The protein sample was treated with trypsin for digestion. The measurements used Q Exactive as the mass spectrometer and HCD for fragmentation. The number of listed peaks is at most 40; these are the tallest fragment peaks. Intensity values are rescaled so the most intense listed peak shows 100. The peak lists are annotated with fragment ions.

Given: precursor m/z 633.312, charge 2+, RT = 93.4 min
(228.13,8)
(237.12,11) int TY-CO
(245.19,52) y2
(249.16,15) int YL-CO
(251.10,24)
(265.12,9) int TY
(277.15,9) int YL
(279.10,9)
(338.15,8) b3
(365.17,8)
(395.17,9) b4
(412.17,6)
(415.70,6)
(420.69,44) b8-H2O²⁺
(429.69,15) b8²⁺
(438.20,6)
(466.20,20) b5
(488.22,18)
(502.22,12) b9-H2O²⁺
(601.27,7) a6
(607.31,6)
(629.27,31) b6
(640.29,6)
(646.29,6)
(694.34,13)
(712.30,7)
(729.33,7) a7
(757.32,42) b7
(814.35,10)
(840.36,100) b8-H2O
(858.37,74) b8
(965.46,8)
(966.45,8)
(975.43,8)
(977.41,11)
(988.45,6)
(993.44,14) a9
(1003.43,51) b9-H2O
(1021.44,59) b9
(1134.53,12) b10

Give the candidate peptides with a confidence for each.
AEHGAYQTYLL - 99%

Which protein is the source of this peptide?
Uncharacterized protein aq_545 (aq_545, O66822), residues 202 to 212.

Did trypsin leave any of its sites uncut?
No, none.

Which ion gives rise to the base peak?
mz=840.36; ion=b8-H2O; description=the first 8 residues (AEHGAYQT), charge 1+ after loss of water